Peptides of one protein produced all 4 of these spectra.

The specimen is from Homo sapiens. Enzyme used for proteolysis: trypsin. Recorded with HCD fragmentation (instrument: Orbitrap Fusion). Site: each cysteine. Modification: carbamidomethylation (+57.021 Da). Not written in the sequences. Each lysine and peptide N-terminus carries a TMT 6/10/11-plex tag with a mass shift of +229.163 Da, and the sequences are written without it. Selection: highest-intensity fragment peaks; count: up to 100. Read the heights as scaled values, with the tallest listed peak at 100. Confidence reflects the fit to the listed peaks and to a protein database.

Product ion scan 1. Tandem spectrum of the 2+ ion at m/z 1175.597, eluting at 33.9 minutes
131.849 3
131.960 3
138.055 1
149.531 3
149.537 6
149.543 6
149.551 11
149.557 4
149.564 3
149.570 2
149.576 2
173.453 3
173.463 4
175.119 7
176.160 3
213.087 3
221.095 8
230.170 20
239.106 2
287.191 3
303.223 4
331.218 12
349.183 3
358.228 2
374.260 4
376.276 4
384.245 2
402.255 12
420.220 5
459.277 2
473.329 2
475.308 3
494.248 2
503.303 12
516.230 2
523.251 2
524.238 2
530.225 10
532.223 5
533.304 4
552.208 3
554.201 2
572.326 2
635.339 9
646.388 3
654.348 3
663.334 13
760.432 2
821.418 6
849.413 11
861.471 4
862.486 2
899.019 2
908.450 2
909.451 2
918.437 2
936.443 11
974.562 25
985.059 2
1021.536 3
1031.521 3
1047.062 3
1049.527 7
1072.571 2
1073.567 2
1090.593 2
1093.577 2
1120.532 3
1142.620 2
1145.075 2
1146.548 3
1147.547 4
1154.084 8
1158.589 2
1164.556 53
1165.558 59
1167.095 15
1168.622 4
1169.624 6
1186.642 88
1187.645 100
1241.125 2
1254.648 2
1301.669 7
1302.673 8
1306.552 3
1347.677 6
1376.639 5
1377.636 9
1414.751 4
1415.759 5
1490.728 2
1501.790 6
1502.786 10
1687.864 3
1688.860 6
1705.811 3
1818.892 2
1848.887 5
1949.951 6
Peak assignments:
175.119 → y1
349.183 → y3
420.220 → y4
533.304 → y5
646.388 → y6
760.432 → y7
861.471 → y8
974.562 → y9
1186.642 → y11
1301.669 → y12
1414.751 → y13
1501.790 → y14
1687.864 → y15
331.218 → b1
402.255 → b2
503.303 → b3
663.334 → b4
849.413 → b5
936.443 → b6
1049.527 → b7
1164.556 → b8
1376.639 → b10
1072.571 → y10-NH3
1168.622 → y11-H2O
1169.624 → y11-NH3
384.245 → b2-H2O
918.437 → b6-H2O
1031.521 → b7-H2O
1146.548 → b8-H2O
303.223 → a1
374.260 → a2
475.308 → a3
635.339 → a4
821.418 → a5
908.450 → a6
1021.536 → a7
1167.095 → precursor-NH3++
213.087 → DP internal
654.348 → PDLTNI internal
230.170 → tag ion
1073.567 → y10-NH3 isotope
1147.547 → b8-H2O isotope
1165.558 → b8 isotope
1187.645 → y11 isotope
1302.673 → y12 isotope
1415.759 → y13 isotope
Best hit: TATCWSLDPDLTNILASSR
How sure: 99%

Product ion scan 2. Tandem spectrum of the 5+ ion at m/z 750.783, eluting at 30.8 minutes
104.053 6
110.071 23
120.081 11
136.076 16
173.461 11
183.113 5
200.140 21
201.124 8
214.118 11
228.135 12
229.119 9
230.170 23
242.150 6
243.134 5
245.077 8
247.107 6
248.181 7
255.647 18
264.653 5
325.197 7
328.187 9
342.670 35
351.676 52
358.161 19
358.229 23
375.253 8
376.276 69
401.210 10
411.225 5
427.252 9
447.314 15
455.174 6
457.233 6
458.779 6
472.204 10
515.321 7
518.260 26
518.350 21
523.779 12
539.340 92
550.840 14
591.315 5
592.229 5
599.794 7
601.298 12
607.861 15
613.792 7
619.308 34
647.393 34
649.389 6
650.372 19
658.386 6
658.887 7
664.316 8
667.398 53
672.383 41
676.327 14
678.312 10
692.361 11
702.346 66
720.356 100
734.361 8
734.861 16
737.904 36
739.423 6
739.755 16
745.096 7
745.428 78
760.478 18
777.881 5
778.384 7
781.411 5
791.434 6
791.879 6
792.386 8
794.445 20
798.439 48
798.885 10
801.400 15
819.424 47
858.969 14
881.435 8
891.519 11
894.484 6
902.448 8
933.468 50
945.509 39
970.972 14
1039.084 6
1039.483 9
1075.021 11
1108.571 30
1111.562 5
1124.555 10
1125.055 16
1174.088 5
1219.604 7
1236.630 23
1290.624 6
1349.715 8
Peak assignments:
376.276 → y1
539.340 → y2
667.398 → y3
798.439 → y4
945.509 → y5
1108.571 → y6
1236.630 → y7
1349.715 → y8
902.448 → y12++
970.972 → y13++
1075.021 → y15++
1124.555 → y16++
1174.088 → y17++
358.229 → b1
518.260 → b2
619.308 → b3
720.356 → b4
819.424 → b5
933.468 → b6
1290.624 → b9
881.435 → b21+++
649.389 → y3-H2O
650.372 → y3-NH3
781.411 → y4-NH3
1219.604 → y7-NH3
601.298 → b3-H2O
702.346 → b4-H2O
591.315 → a3
692.361 → a4
791.434 → a5
183.113 → TV-H2O internal
200.140 → NL-CO internal
201.124 → TV internal
214.118 → VN internal
228.135 → NL internal
229.119 → DL internal
242.150 → IQ internal
243.134 → LE internal
245.077 → ED internal
328.187 → DLV internal
358.161 → LED internal
455.174 → HEMG internal
457.233 → EDLV internal
472.204 → NLED internal
104.053 → immonium M
110.071 → immonium H
120.081 → immonium F
136.076 → immonium Y
230.170 → tag ion
1125.055 → y16++ isotope
Best hit: QCTTVNLEDLVVAHHEMGHIQYFMQYK
How sure: 90%

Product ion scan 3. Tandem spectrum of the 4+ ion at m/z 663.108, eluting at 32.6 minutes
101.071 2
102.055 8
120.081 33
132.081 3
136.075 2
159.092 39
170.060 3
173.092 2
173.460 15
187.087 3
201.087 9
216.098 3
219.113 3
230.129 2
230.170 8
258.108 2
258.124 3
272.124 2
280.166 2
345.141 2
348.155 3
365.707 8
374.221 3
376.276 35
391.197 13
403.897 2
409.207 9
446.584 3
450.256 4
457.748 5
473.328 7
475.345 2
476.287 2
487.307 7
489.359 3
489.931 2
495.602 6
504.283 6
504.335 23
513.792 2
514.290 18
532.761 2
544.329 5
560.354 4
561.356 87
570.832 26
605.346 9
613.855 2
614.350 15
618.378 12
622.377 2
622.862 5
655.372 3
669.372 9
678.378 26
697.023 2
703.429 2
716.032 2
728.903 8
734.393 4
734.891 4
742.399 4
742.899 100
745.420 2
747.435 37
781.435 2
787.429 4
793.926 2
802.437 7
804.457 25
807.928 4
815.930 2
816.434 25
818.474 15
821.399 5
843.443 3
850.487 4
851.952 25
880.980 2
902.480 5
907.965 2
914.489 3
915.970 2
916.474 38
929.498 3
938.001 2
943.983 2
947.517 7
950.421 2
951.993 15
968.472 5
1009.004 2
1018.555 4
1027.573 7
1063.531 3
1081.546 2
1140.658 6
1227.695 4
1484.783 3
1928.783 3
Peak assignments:
376.276 → y1
504.335 → y2
561.356 → y3
747.435 → y4
374.221 → y4++
818.474 → y5
947.517 → y6
1018.555 → y7
914.489 → b6
457.748 → b6++
1027.573 → b7
514.290 → b7++
1140.658 → b8
570.832 → b8++
1227.695 → b9
614.350 → b9++
678.378 → b10++
1484.783 → b11
742.899 → b11++
816.434 → b12++
851.952 → b13++
916.474 → b14++
951.993 → b15++
487.307 → y2-NH3
544.329 → y3-NH3
365.707 → y4-NH3++
929.498 → y6-H2O
605.346 → b9-H2O++
669.372 → b10-H2O++
734.393 → b11-NH3++
807.928 → b12-NH3++
907.965 → b14-NH3++
173.092 → EA-CO internal
201.087 → EA internal
216.098 → SQ internal
219.113 → FA internal
230.129 → AW-CO internal
258.108 → QE internal
258.124 → AW internal
272.124 → EAA internal
345.141 → SQE internal
348.155 → EFA internal
101.071 → immonium Q
102.055 → immonium E
120.081 → immonium F
159.092 → immonium W
230.170 → tag ion
734.891 → b11-NH3++ isotope
Best hit: RQEEAALLSQEFAEAWGQK
How sure: 99%

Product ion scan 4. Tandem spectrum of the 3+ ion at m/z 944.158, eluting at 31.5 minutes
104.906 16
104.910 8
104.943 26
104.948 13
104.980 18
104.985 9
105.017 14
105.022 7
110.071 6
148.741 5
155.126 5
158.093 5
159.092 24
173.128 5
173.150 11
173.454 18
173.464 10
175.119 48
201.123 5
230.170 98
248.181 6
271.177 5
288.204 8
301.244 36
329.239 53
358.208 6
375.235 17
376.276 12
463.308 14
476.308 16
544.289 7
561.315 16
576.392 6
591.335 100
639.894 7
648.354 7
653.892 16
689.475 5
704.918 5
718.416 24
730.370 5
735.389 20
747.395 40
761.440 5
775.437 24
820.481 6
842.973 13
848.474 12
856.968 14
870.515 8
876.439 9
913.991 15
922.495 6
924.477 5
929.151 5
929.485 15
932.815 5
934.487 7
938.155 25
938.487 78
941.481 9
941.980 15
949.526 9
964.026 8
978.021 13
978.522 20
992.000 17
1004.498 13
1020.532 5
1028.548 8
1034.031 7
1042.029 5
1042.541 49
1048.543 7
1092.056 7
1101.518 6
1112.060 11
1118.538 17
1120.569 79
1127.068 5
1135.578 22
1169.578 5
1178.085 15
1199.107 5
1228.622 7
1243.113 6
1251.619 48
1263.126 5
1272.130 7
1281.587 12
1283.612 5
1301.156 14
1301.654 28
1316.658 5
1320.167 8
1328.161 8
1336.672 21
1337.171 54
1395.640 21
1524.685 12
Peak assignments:
175.119 → y1
288.204 → y2
375.235 → y3
561.315 → y4
747.395 → y5
876.439 → y6
1004.498 → y7
1118.538 → y8
1395.640 → y10
1524.685 → y11
941.481 → y12++
992.000 → y13++
1048.543 → y14++
1092.056 → y15++
1120.569 → y16++
1178.085 → y17++
1251.619 → y18++
329.239 → b1
476.308 → b2
591.335 → b3
648.354 → b4
735.389 → b5
848.474 → b6
949.526 → b7
653.892 → b8++
718.416 → b9++
775.437 → b10++
856.968 → b11++
913.991 → b12++
978.021 → b13++
1042.541 → b14++
1135.578 → b15++
1228.622 → b16++
1272.130 → b17++
158.093 → y1-NH3
271.177 → y2-NH3
358.208 → y3-NH3
544.289 → y4-NH3
730.370 → y5-NH3
1101.518 → y8-NH3
1112.060 → y16-NH3++
1169.578 → y17-NH3++
1243.113 → y18-NH3++
1034.031 → b14-NH3++
1127.068 → b15-NH3++
1263.126 → b17-H2O++
1320.167 → b18-NH3++
301.244 → a1
820.481 → a6
938.155 → precursor-H2O+++
938.487 → precursor-NH3+++
173.128 → SI-CO internal
201.123 → SI internal
159.092 → immonium W
230.170 → tag ion
941.980 → y12++ isotope
978.522 → b13++ isotope
Best hit: VFDGSITKENYNQEWWSLR
How sure: 99%

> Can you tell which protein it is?
Angiotensin-converting enzyme (ACE, P12821).

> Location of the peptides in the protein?
RQEEAALLSQEFAEAWGQK (82-100), TATCWSLDPDLTNILASSR (162-180), QCTTVNLEDLVVAHHEMGHIQYFMQYK (974-1000), VFDGSITKENYNQEWWSLR (1076-1094).

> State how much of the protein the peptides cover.
84 of 1306 residues covered (6%).